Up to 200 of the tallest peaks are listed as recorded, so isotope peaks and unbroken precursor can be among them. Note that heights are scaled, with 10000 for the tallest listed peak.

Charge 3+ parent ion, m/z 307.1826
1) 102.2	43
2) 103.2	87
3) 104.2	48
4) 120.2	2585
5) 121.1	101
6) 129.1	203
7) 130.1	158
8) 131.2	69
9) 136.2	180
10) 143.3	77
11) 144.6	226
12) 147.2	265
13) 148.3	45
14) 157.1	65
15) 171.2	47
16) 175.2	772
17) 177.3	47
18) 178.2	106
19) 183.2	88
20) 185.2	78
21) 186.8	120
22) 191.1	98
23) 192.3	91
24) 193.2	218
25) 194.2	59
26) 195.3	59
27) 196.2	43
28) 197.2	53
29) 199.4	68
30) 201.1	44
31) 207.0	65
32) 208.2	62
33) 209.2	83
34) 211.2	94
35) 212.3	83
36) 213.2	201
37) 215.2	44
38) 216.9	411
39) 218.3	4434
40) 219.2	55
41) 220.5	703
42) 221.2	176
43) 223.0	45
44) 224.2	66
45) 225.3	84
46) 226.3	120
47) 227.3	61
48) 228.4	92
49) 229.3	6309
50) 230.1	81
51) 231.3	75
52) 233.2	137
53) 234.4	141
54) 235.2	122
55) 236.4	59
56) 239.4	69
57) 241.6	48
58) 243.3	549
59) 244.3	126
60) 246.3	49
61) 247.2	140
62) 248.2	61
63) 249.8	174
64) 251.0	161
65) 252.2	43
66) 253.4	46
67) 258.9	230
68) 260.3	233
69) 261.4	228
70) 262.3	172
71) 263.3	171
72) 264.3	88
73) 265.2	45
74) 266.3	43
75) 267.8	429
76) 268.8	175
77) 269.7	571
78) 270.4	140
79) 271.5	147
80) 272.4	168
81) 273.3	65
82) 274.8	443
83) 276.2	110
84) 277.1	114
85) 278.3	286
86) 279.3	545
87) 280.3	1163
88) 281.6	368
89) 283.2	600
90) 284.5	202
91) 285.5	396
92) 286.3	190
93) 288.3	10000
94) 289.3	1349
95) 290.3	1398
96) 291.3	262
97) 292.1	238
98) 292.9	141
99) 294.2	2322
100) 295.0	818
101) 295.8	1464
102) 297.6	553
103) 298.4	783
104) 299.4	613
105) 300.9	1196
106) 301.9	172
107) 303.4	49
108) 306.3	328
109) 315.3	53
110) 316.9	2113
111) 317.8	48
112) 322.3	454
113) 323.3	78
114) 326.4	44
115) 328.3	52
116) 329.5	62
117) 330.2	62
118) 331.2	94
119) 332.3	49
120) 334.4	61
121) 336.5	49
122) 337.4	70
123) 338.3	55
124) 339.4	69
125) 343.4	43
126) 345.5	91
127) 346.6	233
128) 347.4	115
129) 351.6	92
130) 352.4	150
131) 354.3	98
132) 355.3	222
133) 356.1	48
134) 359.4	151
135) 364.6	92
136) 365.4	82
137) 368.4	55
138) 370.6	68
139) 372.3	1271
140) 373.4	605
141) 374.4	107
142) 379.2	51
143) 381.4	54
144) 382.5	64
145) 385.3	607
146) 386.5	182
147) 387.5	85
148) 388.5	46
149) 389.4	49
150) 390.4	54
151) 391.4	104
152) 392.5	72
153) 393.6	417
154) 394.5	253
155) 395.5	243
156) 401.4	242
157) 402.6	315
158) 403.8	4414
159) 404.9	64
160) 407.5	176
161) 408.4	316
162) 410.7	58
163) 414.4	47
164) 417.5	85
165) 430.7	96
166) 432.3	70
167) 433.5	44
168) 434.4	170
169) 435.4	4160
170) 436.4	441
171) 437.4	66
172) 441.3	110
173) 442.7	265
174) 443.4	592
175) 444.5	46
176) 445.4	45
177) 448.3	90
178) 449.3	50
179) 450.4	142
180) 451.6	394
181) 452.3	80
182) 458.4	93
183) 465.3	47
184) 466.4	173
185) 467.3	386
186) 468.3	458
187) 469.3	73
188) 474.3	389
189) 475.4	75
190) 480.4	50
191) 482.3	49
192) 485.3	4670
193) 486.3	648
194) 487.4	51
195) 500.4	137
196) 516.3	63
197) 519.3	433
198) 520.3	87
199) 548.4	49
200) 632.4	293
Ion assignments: 175.2: y1 +R; 288.3: y2 +L; 435.4: y3 +F; 218.3: y3 2+; 372.3: b3 +NKE; 485.3: b4 +I; 632.4: b5 +F; 316.9: b5 2+; 120.2: Imm-F; 436.4: y3 isotope; 486.3: b4 isotope
Hits:
1) NKEIFLR, probability 60%

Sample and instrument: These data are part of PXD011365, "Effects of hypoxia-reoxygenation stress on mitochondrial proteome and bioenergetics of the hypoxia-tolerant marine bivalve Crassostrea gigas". Source organism: Magallana gigas. Experimental condition: material: gill mitochondria; extract: phosphoprotein-enriched mitochondrial proteins. Protein cleavage by trypsin. MS2 resolution: low (0.5 m/z tolerance).